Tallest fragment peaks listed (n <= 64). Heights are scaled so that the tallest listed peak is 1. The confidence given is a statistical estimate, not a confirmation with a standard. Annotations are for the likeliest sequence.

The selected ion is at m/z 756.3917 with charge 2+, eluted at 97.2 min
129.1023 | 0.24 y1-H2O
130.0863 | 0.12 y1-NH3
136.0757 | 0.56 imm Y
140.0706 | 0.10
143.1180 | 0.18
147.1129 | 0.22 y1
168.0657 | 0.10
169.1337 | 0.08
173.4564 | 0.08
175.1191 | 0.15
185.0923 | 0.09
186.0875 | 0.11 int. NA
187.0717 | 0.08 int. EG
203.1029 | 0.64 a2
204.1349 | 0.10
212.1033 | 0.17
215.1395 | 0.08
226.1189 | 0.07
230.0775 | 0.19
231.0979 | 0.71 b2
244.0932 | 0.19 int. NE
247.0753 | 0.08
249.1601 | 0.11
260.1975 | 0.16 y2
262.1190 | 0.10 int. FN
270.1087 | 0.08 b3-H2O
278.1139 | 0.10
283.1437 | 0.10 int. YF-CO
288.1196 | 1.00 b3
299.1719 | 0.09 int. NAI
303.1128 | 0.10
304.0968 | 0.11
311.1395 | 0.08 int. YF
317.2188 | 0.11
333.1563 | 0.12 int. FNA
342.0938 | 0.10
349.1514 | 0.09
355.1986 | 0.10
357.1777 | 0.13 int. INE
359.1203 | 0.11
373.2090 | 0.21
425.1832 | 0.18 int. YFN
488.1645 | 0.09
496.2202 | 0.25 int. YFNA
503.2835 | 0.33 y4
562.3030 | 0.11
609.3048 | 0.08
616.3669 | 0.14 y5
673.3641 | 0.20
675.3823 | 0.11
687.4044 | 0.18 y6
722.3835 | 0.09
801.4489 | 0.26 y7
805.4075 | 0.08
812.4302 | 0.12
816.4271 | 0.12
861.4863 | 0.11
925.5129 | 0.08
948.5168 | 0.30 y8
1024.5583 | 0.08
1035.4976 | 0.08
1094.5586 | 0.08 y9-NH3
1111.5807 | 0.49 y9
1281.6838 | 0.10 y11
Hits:
1) TEGIYFNAINELK	firm
PTMs: none | Chemical formula: C69H106N16O22 | Theoretical neutral mass: 1510.7668 Da | Precursor mass error: +1.4 ppm | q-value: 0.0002 | Protein: Abortive phage resistance protein (HMPREF0397_1666, D5REN1) | Location: 32-44 | Neutral mass: 1510.769 Da | Residues the ladder does not order: T1-E2, N10-E11
Likely also present: DNEEVLAYNFIGK, 2+, precursor 756.37. Ions: y2 204.1349, b2 230.0775, y3 317.2188, b3 359.1203, b4 488.1645, y7 812.4302, y8 925.5129

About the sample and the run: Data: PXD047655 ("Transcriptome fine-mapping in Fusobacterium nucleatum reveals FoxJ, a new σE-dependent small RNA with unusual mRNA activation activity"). The sample was taken from Fusobacterium nucleatum subsp. nucleatum ATCC 23726. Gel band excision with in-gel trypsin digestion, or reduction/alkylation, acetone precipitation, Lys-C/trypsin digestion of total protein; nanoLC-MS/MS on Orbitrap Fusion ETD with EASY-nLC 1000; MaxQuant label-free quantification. The sample: strain: ATCC 23726; material: cells; genome: NZ_CP028109.1. Proteolysis was carried out with trypsin. MS2 spectra: HCD, acquired on Orbitrap Fusion.